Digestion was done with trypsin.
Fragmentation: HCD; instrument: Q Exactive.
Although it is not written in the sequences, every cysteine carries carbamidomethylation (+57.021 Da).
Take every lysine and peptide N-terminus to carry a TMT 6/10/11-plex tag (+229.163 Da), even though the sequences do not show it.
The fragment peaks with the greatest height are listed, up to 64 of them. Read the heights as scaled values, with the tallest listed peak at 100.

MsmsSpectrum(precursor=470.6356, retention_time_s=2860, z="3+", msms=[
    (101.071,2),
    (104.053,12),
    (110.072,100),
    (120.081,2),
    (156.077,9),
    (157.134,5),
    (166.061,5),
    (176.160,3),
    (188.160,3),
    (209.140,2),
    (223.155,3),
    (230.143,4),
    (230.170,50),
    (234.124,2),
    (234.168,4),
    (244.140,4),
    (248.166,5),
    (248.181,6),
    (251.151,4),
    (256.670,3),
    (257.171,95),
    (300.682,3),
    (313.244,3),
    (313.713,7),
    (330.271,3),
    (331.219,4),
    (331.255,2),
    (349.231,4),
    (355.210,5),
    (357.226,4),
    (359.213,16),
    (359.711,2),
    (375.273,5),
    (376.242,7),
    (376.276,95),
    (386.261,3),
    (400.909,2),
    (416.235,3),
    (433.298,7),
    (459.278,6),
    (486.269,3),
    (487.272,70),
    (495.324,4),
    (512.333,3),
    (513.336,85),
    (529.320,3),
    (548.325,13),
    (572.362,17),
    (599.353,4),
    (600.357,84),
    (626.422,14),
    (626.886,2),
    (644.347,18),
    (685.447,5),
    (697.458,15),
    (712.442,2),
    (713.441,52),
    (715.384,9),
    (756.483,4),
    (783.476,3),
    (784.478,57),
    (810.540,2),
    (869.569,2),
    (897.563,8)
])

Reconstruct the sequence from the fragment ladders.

The precursor ion (m/z 470.6356, charge 3+) has a neutral mass of 1408.885 Da.

y ladder as read from the C-terminus, with water plus a proton (19.018) as the base:
y1 376.276: +357.258 = K(+229.16)
y2 513.336: +137.060 = H
y3 626.422: +113.086 = L/I
y4 697.458: +71.036 = A
y5 810.540: +113.082 = L/I
Last y ion to MH+: 599.35 = an unassigned stretch

b ions in order from the N-terminus, measured from a proton (1.007):
b1 359.213: +358.206 = E with the terminal +229.16
b2 487.272: +128.059 = Q
b3 600.357: +113.085 = L/I
b4 713.441: +113.084 = L/I
b5 784.478: +71.037 = A
b6 897.563: +113.085 = L/I
Spacing between the final b ion and MH+ minus water: 494.32 = perhaps H + K(+229.16) (order unknown)

Matched peptide: EQLLAIHK. Calculated mass: 1408.881 Da. These steps cannot tell L from I.

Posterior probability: 99%
Labelled peaks: 110.072 = imm(H), 376.276 = y1, 257.171 = y2(2+), 513.336 = y2, 600.357 = b3, 487.272 = b2, 784.478 = b5, 713.441 = b4, 230.170 = whole tag, 572.362 = a3, 359.213 = b1, 697.458 = y4, 626.422 = y3, 897.563 = b6, 313.713 = y3(2+), 459.278 = a2, 685.447 = a4, 756.483 = a5, 331.219 = a1, 349.231 = y4(2+), 251.151 = int. IH, 495.324 = y2-H2O, 223.155 = int. IH-CO, 101.071 = imm(Q), 869.569 = a6, 810.540 = y5